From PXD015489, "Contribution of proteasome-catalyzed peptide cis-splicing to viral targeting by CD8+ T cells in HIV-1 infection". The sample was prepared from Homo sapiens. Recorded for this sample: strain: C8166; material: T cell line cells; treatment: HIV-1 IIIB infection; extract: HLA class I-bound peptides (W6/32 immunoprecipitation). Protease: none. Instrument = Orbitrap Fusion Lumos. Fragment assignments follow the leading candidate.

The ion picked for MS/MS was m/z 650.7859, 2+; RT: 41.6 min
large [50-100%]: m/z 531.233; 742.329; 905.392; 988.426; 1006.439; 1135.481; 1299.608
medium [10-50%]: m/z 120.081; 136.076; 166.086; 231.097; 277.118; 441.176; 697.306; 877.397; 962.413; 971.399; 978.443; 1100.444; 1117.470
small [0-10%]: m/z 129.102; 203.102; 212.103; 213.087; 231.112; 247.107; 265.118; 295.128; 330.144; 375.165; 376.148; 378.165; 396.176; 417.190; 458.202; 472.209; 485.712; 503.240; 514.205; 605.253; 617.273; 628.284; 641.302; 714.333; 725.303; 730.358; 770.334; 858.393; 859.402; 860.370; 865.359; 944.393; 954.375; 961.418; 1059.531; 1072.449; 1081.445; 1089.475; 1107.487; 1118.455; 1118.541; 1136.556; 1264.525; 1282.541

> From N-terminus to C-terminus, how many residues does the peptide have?
10 residues.

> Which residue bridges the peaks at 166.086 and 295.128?
The peaks are 129.042 apart, matching glutamate (E) with residue mass 129.043.

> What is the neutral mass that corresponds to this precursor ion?
(m/z − 1.00728) × 2 = 1299.557 Da.

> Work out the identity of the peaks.
mz,ion
120.081,imm. F
136.076,imm. Y
166.086,y(1)
203.102,internal TE-28
212.103,internal NP
213.087,internal TE-18
231.097,internal TE
247.107,internal YT-18
265.118,internal YT
277.118,y(2)-18
295.128,y(2)
375.165,internal PNY
378.165,y(3)-18
396.176,y(3)
417.190,b(3)
503.240,a(4)
514.205,b(4)-17
531.233,b(4)
605.253,internal PNYTE
628.284,b(5)
714.333,a(6)
725.303,b(6)-17
742.329,b(6)
770.334,y(6)
877.397,a(7)
905.392,b(7)
978.443,a(8)
988.426,b(8)-18
1006.439,b(8)
1107.487,a(9)
1117.470,b(9)-18
1118.455,b(9)-17
1135.481,b(9)

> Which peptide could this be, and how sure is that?
REMNPNYTEF (0.99)

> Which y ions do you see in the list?
y1, y2, y3 and y6.

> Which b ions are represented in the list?
b3, b4, b5, b6, b7, b8 and b9.